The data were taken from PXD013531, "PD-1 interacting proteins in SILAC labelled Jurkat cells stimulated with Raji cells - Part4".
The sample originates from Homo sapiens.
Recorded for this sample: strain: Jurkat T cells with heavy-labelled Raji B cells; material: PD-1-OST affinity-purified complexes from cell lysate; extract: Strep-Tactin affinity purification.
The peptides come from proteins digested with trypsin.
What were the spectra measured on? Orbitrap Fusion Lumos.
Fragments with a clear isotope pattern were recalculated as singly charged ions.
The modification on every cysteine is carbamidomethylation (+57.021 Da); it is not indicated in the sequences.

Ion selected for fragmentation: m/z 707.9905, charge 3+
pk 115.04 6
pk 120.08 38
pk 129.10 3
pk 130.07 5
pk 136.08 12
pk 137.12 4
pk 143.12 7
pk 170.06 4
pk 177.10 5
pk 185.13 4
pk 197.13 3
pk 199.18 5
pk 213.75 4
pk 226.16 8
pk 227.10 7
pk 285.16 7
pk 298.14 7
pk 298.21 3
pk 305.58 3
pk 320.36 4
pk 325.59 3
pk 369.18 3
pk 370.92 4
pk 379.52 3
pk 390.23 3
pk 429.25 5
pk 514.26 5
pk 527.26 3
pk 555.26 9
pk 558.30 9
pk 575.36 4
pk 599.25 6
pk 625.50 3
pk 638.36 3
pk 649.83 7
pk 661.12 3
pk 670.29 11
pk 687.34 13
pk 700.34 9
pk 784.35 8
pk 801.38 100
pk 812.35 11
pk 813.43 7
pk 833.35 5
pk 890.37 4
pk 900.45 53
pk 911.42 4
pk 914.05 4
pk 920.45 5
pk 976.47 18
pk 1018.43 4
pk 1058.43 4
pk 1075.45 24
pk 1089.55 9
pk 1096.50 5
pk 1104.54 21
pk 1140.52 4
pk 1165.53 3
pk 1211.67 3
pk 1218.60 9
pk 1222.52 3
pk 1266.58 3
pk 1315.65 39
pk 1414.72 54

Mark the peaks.
185.13 y(1), 298.21 y(2), 429.25 y(3), 558.30 y(4), 687.34 y(5), 801.38 y(6), 900.45 y(7), 1104.54 y(9), 784.35 y(13)++, 298.14 b(3), 369.18 b(4), 555.26 b(5), 670.29 b(6), 833.35 b(7), 890.37 b(8), 1018.43 b(9), 1075.45 b(10), 1222.52 b(11), 1058.43 b(10)-NH3, 527.26 a(5), 227.10 internal-PE, 599.25 internal-PEAWD, 120.08 immonium F, 136.08 immonium Y

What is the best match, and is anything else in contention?
APEAWDYGQGFVNEEMIR[Label:13C(6)15N(4)], near certain